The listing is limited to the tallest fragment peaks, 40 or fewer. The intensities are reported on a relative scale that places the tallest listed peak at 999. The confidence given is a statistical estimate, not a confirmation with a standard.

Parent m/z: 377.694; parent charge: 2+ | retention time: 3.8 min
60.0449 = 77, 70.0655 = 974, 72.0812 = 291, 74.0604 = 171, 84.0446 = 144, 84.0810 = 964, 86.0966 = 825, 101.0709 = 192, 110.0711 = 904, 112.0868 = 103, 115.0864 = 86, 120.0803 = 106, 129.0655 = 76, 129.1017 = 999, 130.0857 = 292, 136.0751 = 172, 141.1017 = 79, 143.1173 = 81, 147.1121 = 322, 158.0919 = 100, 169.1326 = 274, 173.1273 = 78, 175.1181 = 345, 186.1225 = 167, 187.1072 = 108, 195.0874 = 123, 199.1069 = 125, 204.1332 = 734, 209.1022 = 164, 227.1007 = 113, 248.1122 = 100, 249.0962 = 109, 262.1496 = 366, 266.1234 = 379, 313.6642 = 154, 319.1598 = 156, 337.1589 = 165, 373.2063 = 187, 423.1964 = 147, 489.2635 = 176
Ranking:
1. AGHAVDGK (confident)
Modifications: none | Chemical formula: C31H51N11O11 | Cleavages seen: 6 of 7 | Protein: GatB/YqeY domain-containing protein (NITMOv2_1125, A0A0K2G9A9) | Taxon: Nitrospira moscoviensis | Measured neutral mass: 753.373 Da | Order not shown by the fragments: A1-G2
Explained peaks:
m/z 147.1121: y(1)
m/z 204.1332: y(2)
m/z 319.1598: y(3)
m/z 489.2635: y(5)
m/z 313.6642: y(6)^2+
m/z 129.0655: b(2)
m/z 266.1234: b(3)
m/z 337.1589: b(4)
m/z 129.1017: y(1)-H2O
m/z 130.0857: y(1)-NH3
m/z 186.1225: y(2)-H2O
m/z 187.1072: y(2)-NH3
m/z 248.1122: b(3)-H2O
m/z 101.0709: a(2)
m/z 423.1964: int HAVD
m/z 72.0812: immonium V
m/z 84.0810: immonium K-NH3
m/z 110.0711: immonium H

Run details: The sample was taken from Nitrospira moscoviensis. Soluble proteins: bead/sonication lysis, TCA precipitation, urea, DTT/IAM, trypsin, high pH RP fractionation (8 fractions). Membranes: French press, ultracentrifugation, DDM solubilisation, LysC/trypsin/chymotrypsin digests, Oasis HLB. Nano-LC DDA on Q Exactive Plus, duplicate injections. Sample conditions: run type: fraction series; strain: M-1; genome: NZ_CP011801.1; material: cells; medium: NOB mineral salts medium with nitrite; setting: membrane bioreactor, steady state; extract: soluble protein fraction, high pH reversed-phase fractionated; fraction: high pH fraction 1. Proteins were digested with trypsin.